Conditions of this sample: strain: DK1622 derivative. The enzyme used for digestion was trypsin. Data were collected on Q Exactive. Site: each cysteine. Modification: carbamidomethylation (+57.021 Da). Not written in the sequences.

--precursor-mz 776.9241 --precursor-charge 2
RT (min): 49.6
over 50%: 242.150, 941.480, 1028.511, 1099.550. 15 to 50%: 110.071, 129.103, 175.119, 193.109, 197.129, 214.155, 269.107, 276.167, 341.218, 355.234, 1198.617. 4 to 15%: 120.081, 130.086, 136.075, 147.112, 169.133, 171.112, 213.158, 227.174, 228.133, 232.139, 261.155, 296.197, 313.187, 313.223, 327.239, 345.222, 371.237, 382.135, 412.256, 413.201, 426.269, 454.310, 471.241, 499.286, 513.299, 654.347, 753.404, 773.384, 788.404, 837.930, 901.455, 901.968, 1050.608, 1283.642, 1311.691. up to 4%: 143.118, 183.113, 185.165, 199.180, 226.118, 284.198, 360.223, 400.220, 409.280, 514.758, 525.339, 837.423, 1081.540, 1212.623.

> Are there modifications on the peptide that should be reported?
No modifications to list.

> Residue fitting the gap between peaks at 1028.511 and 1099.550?
For a gap of 71.039, the match is alanine (A), with residue mass 71.037.

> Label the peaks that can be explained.
175.119 is y1 +R, 232.139 is y2 +G, 345.222 is y3 +L, 773.384 is y8, 941.480 is y10 +PA, 471.241 is y10^2, 1028.511 is y11 +S, 514.758 is y11^2, 1099.550 is y12 +A, 1198.617 is y13 +V, 1311.691 is y14 +L, 242.150 is b3 +GAI, 355.234 is b4 +L, 525.339 is b6 +VA, 1081.540 is y12-H2O, 214.155 is a3, 327.239 is a4, 143.118 is int VA-CO, 171.112 is int VA, 185.165 is int LV-CO, 199.180 is int IL-CO, 213.158 is int LV, 226.118 is int PAG, 227.174 is int IL, 284.198 is int LVA

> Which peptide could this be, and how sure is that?
GAILVASPAGGQGELGR (99%)

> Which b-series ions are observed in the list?
b3, b4 and b6.